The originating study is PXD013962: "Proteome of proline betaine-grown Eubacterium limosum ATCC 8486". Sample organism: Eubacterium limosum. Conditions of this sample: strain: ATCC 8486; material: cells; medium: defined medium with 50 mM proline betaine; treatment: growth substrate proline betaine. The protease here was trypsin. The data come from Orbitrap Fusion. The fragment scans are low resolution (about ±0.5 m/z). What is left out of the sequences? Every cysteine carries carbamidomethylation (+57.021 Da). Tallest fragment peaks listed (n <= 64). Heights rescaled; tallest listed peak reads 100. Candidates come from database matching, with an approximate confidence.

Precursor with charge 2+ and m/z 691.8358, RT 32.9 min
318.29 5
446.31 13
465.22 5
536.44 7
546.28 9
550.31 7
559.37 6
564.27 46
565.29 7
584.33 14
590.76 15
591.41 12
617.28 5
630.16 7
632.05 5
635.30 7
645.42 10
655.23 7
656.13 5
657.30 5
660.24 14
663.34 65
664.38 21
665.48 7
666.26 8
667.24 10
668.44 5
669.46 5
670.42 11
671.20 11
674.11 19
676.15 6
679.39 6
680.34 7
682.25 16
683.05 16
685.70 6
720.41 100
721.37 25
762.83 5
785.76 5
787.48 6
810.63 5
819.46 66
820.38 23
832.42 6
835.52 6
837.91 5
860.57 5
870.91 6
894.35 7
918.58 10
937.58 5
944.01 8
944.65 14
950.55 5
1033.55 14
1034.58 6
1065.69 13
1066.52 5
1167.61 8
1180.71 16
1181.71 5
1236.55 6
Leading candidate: AMFDVVPEEAFK - very high
Modified residues: none; Molecular formula: C64H95N13O19S; Precursor mass error: -1.3 ppm; Cleavages seen: 6 of 11; Organism: Eubacterium limosum; Order not shown by the fragments: A1-M2, P7-F11
Matched peaks: b4 at 465.22 | b5-H2O at 546.28 | b5 at 564.27 | b5 13C at 565.29 | y10++ at 590.76 | a6 at 635.30 | b6-H2O at 645.42 | b6 at 663.34 | b6 13C at 664.38 | precursor-H2O++ at 683.05 | y6 at 720.41 | y6 13C at 721.37 | y7 at 819.46 | y7 13C at 820.38 | y8 at 918.58 | y9 at 1033.55 | y9 13C at 1034.58 | y10 at 1180.71 | y10 13C at 1181.71 | b11 at 1236.55